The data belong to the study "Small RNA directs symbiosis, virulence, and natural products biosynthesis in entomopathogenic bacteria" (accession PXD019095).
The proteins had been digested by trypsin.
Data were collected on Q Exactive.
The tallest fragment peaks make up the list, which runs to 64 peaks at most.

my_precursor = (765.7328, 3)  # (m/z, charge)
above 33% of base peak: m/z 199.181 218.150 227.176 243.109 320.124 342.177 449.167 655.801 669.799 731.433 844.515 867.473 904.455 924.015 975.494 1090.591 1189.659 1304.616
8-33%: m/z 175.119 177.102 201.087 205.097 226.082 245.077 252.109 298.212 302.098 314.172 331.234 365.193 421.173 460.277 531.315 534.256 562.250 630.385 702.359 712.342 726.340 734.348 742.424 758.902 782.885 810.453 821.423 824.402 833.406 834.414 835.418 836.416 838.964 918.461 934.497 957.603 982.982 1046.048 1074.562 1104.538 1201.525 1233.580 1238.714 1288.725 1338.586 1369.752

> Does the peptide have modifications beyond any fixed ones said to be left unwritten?
No, there is none to report.

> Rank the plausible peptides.
FGDEIGGHLMSGHIITVAEIAK (confidence 99%)

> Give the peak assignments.
177.102	a2
201.087	AE internal
205.097	b2
218.150	y2
245.077	DE internal
252.109	GGH internal
302.098	GDE internal
314.172	AEI internal
320.124	b3
331.234	y3
365.193	IGGH internal
421.173	a4
449.167	b4
460.277	y4
531.315	y5
534.256	a5
562.250	b5
630.385	y6
669.799	b13++
726.340	b14++
731.433	y7
782.885	b15++
810.453	y15++
824.402	b16-H2O++
833.406	b16++
838.964	y16++
844.515	y8
867.473	y17++
918.461	b18++
924.015	y18++
957.603	y9
982.982	b19++
1046.048	y20++
1074.562	y21++
1201.525	b12
1238.714	y12
1338.586	b13
1369.752	y13
Likely interfering peptide: ILAEEAGLDVVMDR [z=2] - y1 175.119, b2 227.176, b3 298.212, y6 734.348, y8 904.455, y9 975.494, y10 1104.538, y11 1233.580, y12 1304.616